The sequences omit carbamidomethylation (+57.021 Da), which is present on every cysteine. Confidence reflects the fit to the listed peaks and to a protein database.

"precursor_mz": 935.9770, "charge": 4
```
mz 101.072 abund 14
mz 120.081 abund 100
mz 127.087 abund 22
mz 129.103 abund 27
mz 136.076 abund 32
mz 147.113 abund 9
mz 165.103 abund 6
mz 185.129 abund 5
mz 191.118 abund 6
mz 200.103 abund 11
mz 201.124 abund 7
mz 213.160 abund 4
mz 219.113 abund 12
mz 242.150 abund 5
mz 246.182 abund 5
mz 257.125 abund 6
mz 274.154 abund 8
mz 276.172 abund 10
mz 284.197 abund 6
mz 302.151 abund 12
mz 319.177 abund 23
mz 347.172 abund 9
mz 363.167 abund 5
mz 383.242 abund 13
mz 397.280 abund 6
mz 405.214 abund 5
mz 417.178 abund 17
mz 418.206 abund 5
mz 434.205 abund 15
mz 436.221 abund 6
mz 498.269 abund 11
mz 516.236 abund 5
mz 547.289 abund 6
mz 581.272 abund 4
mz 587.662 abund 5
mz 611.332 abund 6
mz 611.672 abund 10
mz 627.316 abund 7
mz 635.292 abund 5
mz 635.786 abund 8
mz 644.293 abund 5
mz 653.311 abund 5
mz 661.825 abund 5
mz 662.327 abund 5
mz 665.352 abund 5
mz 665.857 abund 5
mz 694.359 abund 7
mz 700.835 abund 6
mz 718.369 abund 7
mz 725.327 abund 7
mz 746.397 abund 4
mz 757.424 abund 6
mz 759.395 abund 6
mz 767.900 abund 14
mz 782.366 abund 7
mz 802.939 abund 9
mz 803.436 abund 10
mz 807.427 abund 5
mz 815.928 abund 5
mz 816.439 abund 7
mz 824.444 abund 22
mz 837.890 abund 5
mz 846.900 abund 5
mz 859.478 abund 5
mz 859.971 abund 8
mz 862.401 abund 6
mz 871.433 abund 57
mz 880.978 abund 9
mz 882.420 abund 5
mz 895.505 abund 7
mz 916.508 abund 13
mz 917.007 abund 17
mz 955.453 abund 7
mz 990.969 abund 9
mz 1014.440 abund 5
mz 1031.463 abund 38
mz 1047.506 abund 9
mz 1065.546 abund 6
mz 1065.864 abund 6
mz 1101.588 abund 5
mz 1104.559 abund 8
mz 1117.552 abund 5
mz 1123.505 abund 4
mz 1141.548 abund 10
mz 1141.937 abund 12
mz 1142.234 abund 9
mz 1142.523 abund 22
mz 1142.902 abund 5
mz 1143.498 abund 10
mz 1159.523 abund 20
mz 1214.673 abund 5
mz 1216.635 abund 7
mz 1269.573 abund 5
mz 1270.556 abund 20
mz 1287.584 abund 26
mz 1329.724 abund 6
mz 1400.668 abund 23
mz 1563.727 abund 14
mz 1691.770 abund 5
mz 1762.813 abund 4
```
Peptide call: (+43.01)-FKDLGEENFKALVLIAFAQYLQQCPFEDHVK (very strong)
Mods: carbamylation on the N-terminus
Chemical formula: C173H258N42O49S
Theoretical neutral mass: 3739.8709 Da
Mass error: +2.1 ppm
Matched intensity: 77%
Bonds covered: 24 of 30
Observed mass: 3739.879 Da
Order taken from the database: F1-K2, G5-E7, N8-F9, K10-A11, P25-F26
Annotated peaks: 101.072 is imm. Q; 120.081 is imm. F; 129.103 is y1-H2O; 136.076 is imm. Y; 147.113 is y1; 185.129 is internal AL; 191.118 is internal AF-CO; 200.103 is internal AQ; 213.160 is internal LV; 219.113 is internal AF; 242.150 is internal LQ; 246.182 is y2; 257.125 is internal QQ; 276.172 is internal FK; 284.197 is internal ALV; 302.151 is b2-NH3; 319.177 is b2; 347.172 is internal FAQ; 363.167 is internal AQY; 383.242 is y3; 397.280 is internal ALVL; 405.214 is internal QYL; 417.178 is b3-NH3; 418.206 is internal AFAQ; 434.205 is b3; 436.221 is y7(2+); 498.269 is y4; 516.236 is y8(2+); 547.289 is b4; 587.662 is b15(3+); 611.332 is b16(3+); 611.672 is b16(3+)+i; 627.316 is y5; 635.292 is y10-H2O(2+); 635.786 is y10-NH3(2+); 644.293 is y10(2+); 653.311 is b11-NH3(2+); 661.825 is b11(2+); 662.327 is b11(2+)+i; 700.835 is y11(2+); 718.369 is b12(2+); 725.327 is internal PFEDHV; 759.395 is b13-NH3(2+); 767.900 is b13(2+); 782.366 is y12(2+); 815.928 is b14-NH3(2+); 824.444 is b14(2+); 837.890 is y13-NH3(2+); 862.401 is b7; 871.433 is y7; 880.978 is b15(2+); 916.508 is b16(2+); 917.007 is b16(2+)+i; 955.453 is y15(2+); 990.969 is y16(2+); 1014.440 is y8-NH3; 1031.463 is y8; 1047.506 is y17(2+); 1065.546 is y27(3+); 1123.505 is b9; 1159.523 is y9; 1269.573 is y10-H2O; 1270.556 is y10-NH3; 1287.584 is y10; 1400.668 is y11; 1563.727 is y12; 1691.770 is y13; 1762.813 is y14

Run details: The sample analysed here came from Homo sapiens. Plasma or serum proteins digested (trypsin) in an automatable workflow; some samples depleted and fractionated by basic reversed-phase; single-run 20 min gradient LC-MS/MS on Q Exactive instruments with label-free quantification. Proteolysis was carried out with trypsin. Fragment ions were generated by HCD.